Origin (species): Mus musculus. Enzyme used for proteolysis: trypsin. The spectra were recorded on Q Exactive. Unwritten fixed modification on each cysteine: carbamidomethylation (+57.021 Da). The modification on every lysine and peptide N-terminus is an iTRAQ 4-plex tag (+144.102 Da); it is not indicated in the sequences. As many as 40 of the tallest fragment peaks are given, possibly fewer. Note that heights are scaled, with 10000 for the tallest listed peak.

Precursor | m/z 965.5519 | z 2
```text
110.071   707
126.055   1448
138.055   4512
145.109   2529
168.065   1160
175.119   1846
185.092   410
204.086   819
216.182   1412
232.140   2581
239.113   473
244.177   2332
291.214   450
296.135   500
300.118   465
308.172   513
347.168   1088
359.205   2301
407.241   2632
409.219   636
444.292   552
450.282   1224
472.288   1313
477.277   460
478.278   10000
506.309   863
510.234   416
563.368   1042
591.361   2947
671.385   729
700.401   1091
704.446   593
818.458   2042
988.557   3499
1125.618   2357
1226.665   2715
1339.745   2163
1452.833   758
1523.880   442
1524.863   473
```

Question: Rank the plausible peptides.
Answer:
- VYAILTHGIFSGPAIAR (prob. 99%)

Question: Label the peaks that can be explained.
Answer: {"175.12": "y1", "671.39": "y7", "818.46": "y8", "988.56": "y10", "1125.62": "y11", "1226.67": "y12", "1339.75": "y13", "1452.83": "y14", "1523.88": "y15", "244.18": "b1", "407.24": "b2", "478.28": "b3", "591.36": "b4", "704.45": "b5", "216.18": "a1", "450.28": "a3", "563.37": "a4", "239.11": "int TH", "296.14": "int THG", "308.17": "int HGI", "409.22": "int LTHG", "110.07": "Imm-H", "145.11": "whole tag"}

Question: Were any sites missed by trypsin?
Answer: Zero missed sites.

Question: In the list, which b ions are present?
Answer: b1, b2, b3, b4 and b5.